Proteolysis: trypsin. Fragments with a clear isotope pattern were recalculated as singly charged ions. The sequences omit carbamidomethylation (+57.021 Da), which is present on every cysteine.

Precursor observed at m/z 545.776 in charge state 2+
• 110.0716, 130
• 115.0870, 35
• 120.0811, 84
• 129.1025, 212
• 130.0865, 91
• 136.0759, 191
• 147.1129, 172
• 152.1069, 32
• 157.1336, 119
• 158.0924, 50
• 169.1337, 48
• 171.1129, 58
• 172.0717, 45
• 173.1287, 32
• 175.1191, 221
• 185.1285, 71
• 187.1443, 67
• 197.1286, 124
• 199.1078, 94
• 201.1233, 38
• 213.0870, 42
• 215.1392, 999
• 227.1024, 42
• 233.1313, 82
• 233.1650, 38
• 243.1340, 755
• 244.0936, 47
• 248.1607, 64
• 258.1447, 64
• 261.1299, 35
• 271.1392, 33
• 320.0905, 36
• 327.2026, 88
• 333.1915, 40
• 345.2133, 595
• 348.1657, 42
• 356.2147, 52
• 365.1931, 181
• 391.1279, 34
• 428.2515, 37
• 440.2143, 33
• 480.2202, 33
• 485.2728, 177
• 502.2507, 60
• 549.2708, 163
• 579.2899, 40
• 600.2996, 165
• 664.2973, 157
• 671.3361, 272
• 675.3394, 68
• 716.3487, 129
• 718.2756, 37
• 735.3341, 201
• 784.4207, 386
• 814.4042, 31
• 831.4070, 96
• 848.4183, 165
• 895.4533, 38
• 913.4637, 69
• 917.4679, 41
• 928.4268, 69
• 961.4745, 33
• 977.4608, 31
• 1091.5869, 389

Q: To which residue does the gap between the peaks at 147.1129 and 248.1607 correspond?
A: Gap: 101.0478 | Match: threonine (T) | Residue mass: 101.0477

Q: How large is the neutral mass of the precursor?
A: 1089.537 Da. Working: subtract the proton mass 1.00728 from the m/z, then multiply by 2.

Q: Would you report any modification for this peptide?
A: Yes. The peptide carries the following: oxidation on M7.

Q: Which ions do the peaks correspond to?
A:
y1: 147.1129
y2: 248.1607
y3: 345.2133
y5: 549.2708
y6: 664.2973
y7: 735.3341
y8: 848.4183
y9: 977.4608
b2: 243.1340
b3: 356.2147
y1-H2O: 129.1025
y1-NH3: 130.0865
y3-H2O: 327.2026
y4-CH4SO: 428.2515
y5-CH4SO: 485.2728
y6-CH4SO: 600.2996
y7-CH4SO: 671.3361
y8-CH4SO: 784.4207
y9-CH4SO: 913.4637
a2: 215.1392
internal LA-CO: 157.1336
internal PT-CO: 171.1129
internal LA: 185.1285
internal PT: 199.1078
internal ADG: 244.0936
internal DGM[+15.9949]: 320.0905
internal ADGM[+15.9949]: 391.1279

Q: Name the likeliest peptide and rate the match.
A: LELADGM[+15.9949]PTK
Match probability: 0.99
Could also be: none close